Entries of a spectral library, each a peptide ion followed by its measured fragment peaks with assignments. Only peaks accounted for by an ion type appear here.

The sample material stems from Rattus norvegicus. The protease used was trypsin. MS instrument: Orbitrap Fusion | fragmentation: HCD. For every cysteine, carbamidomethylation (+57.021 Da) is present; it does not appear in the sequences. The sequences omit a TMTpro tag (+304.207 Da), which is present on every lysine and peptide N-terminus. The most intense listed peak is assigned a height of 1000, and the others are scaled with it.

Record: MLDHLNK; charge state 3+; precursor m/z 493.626
223.155: 62 int. HL-CO
225.098: 50 int. DH-CO
229.118: 14 int. LD
251.150: 41 int. HL
253.093: 46 int. DH
305.214: 195 cleaved tag
366.177: 59 int. LDH
392.211: 35 b4-H2O(2+)
401.216: 241 b4(2+)
408.258: 80 y4(2+)
436.255: 219 b1
451.320: 217 y1
457.758: 20 b5(2+)
506.265: 11 b6-NH3(2+)
521.344: 19 a2
548.336: 81 y2-NH3
549.339: 135 b2
565.363: 388 y2
661.419: 11 y3-NH3
664.366: 1000 b3
678.447: 146 y3
773.430: 44 a4
783.413: 21 b4-H2O
801.424: 77 b4
815.505: 14 y4
930.533: 15 y5
Probability: 0.99

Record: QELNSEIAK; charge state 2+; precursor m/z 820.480
305.214: 528 cleaved tag
405.278: 186 a1
433.273: 658 b1
451.320: 1000 y1
522.357: 697 y2
534.321: 139 a2
562.315: 617 b2
635.440: 384 y3
647.404: 111 a3
675.399: 450 b3
764.483: 137 y4
789.442: 281 b4
811.473: 150 parent-H2O(2+)
848.481: 49 a5
851.515: 248 y5
876.474: 202 b5
965.558: 228 y6
977.522: 100 a6
987.505: 105 b6-H2O
988.493: 55 b6-NH3
1005.516: 656 b6
1078.640: 185 y7
1090.605: 86 a7
1118.600: 294 b7
1189.638: 184 b8
1207.684: 55 y8
Probability: 0.99